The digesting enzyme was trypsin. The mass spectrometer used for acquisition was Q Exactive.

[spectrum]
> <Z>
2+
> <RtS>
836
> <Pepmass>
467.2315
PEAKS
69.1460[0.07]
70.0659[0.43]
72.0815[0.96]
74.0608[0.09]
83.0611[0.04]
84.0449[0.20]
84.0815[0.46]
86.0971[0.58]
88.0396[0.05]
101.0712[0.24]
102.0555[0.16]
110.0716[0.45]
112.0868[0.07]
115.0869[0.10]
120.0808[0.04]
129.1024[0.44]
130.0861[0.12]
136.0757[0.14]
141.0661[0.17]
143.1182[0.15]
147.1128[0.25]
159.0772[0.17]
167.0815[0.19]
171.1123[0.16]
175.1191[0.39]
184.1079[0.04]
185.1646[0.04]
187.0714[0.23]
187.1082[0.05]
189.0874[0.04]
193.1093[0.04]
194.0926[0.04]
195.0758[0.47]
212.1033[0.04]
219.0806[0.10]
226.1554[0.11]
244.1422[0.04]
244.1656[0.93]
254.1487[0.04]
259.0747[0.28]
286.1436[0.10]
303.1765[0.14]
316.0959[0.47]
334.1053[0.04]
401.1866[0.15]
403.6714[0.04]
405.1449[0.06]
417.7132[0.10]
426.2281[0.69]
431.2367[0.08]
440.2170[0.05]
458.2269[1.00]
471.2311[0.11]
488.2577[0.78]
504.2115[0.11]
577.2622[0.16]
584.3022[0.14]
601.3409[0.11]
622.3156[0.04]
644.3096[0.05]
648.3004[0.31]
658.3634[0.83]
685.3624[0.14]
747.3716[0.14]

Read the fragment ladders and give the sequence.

The precursor, m/z 467.2315 with charge state 2+, has neutral mass 932.448 Da.

y series, reading in from the C-terminus, initial value water plus a proton (19.018):
y1 175.1191: +156.1013 = R
y2 303.1765: +128.0574 = Q
y3 431.2367: +128.0602 = Q
y4 488.2577: +57.0210 = G
y5 601.3409: +113.0832 = L/I
y6 658.3634: +57.0225 = G
The last y ion falls 275.09 short of MH+, which corresponds to tentatively M(+15.99) + Q, order unknown

Partial sequence: [275.09 Da]GLGQQR. I and L are not distinguished.

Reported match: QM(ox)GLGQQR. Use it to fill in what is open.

- QM(ox): calculated 275.094, observed 275.09
The peptide's calculated mass is 932.450 Da.

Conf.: near certain
Peak annotations:
* 84.0449 = imm Q-NH3
* 86.0971 = imm L/I
* 101.0712 = a1
* 112.0868 = imm R-NH3
* 175.1191 = y1
* 212.1033 = b2-CH4SO
* 259.0747 = b2-NH3
* 303.1765 = y2
* 316.0959 = b3-NH3
* 431.2367 = y3
* 458.2269 = precursor-H2O^2
* 471.2311 = y4-NH3
* 488.2577 = y4
* 601.3409 = y5
* 658.3634 = y6